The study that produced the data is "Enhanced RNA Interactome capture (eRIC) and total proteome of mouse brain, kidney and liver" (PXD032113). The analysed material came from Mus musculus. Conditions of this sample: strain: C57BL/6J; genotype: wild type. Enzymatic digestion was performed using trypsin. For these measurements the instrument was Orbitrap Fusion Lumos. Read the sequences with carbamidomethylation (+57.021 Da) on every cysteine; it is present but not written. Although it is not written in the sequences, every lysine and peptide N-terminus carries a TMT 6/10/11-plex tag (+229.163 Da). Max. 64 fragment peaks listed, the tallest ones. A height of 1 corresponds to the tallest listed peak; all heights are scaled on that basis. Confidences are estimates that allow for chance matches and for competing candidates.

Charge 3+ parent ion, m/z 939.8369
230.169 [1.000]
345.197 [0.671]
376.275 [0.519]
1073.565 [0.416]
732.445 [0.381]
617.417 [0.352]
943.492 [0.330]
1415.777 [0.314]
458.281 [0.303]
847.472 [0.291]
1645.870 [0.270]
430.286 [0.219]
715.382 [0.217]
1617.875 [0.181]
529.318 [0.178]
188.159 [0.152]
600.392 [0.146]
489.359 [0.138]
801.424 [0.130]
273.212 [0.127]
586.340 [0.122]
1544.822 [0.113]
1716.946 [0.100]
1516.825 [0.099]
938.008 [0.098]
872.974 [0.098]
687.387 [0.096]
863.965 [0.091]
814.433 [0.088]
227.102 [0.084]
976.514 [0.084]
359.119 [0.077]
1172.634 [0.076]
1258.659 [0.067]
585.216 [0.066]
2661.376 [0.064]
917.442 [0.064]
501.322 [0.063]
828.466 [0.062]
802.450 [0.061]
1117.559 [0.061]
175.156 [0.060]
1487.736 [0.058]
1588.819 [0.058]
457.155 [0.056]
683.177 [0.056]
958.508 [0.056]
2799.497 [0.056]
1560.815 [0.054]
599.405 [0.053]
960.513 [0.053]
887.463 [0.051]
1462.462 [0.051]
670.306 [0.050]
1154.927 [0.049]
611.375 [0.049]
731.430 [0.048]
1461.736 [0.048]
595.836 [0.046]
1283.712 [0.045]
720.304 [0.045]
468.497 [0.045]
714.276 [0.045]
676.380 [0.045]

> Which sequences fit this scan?
DLAGELDKDETVPEN[Deamidated]DQIK (confident)

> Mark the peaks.
| m/z | ion |
|---|---|
| 230.169 | intact tag |
| 345.197 | b1+ |
| 376.275 | y1+ |
| 1073.565 | y7+ |
| 732.445 | y4+ |
| 617.417 | y3+ |
| 943.492 | b7+ |
| 1415.777 | b9+ |
| 458.281 | b2+ |
| 847.472 | y5+ |
| 1645.870 | b11+ |
| 430.286 | a2+ |
| 715.382 | b5+ |
| 1617.875 | a11+ |
| 529.318 | b3+ |
| 600.392 | y3-NH3+ |
| 489.359 | y2+ |
| 586.340 | b4+ |
| 1544.822 | b10+ |
| 1516.825 | a10+ |
| 938.008 | y12++ |
| 872.974 | b12++ |
| 687.387 | a5+ |
| 863.965 | b12-H2O++ |
| 814.433 | b11-H2O++ |
| 227.102 | internal-PE |
| 976.514 | y6+ |
| 359.119 | internal-N[Deamidated]DQ |
| 1172.634 | y8+ |
| 585.216 | internal-PEN[Deamidated]DQ |
| 501.322 | a3+ |
| 828.466 | b6+ |
| 457.155 | internal-PEN[Deamidated]D |
| 958.508 | y6-H2O+ |
| 599.405 | y3-H2O+ |
| 1283.712 | b8-NH3+ |

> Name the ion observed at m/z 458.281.
The signal at m/z 458.281 corresponds to b2+, namely the first 2 residues (DL), charge 1+.